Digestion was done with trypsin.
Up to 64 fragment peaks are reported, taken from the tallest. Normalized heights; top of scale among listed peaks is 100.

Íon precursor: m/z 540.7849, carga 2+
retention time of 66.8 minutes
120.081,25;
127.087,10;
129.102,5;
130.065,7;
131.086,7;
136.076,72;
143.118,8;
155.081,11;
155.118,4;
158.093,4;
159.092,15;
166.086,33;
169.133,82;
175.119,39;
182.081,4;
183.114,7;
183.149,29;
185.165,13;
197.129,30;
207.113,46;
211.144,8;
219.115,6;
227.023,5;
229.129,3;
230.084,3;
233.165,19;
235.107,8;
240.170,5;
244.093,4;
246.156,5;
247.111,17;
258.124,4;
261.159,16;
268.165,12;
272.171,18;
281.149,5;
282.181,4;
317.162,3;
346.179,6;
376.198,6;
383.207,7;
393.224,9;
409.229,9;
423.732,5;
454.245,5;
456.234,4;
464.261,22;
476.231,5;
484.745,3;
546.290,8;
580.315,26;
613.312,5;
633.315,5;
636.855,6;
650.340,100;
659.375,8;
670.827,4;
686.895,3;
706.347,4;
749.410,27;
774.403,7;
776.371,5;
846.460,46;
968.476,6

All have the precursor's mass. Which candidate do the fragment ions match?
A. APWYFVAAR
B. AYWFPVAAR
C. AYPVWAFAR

Pick C, AYPVWAFAR.

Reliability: 0.99
Annotation: 120.081 -> imm F, 136.076 -> imm Y, 158.093 -> y(1)-NH3, 159.092 -> imm W, 169.133 -> int(PV-CO), 175.119 -> y(1), 197.129 -> int(PV), 207.113 -> a(2), 219.115 -> int(AF), 229.129 -> y(2)-NH3, 235.107 -> b(2), 246.156 -> y(2), 258.124 -> int(WA), 317.162 -> y(5)-NH3²⁺, 376.198 -> y(3)-NH3, 383.207 -> int(PVW), 393.224 -> y(3), 423.732 -> y(7)²⁺, 454.245 -> int(PVWA), 464.261 -> y(4), 476.231 -> int(WAFA), 633.315 -> y(5)-NH3, 650.340 -> y(5), 749.410 -> y(6), 846.460 -> y(7)